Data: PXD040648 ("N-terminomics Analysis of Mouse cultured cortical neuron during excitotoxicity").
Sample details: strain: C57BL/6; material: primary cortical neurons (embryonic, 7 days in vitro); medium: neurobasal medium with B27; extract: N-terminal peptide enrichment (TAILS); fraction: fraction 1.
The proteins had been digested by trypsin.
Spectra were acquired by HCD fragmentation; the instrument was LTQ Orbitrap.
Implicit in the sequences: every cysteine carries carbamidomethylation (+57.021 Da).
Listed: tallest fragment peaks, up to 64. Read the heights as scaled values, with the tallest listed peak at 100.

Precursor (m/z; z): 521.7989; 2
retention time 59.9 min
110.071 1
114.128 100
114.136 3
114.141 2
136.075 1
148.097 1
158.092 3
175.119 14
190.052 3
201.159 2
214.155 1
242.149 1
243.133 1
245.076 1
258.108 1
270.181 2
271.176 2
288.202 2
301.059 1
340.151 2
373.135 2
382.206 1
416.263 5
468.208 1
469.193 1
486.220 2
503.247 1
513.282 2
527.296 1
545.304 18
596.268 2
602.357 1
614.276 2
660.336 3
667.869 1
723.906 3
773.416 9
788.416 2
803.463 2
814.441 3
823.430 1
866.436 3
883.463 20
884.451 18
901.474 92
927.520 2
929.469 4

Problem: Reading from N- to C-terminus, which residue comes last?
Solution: Residue: arginine (R).

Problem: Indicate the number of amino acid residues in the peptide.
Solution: It has 8 residues.

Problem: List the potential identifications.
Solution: [+28.0313]-LQIDEQLR (0.90)

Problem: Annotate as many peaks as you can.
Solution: a1 = 114.128 | y1-NH3 = 158.092 | y1 = 175.119 | int QI-CO = 214.155 | int QI = 242.149 | int DE = 245.076 | int EQ = 258.108 | b2 = 270.181 | y2-NH3 = 271.176 | y2 = 288.202 | int DEQ = 373.135 | y3 = 416.263 | int QIDE = 486.220 | prec-NH3(2+) = 513.282 | y4-H2O = 527.296 | y4 = 545.304 | y5 = 660.336 | y6 = 773.416 | y7-H2O = 883.463 | y7-NH3 = 884.451 | y7 = 901.474

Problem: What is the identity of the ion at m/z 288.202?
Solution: m/z 288.202 is assigned as y2, that is, the last 2 residues (LR), charge 1+.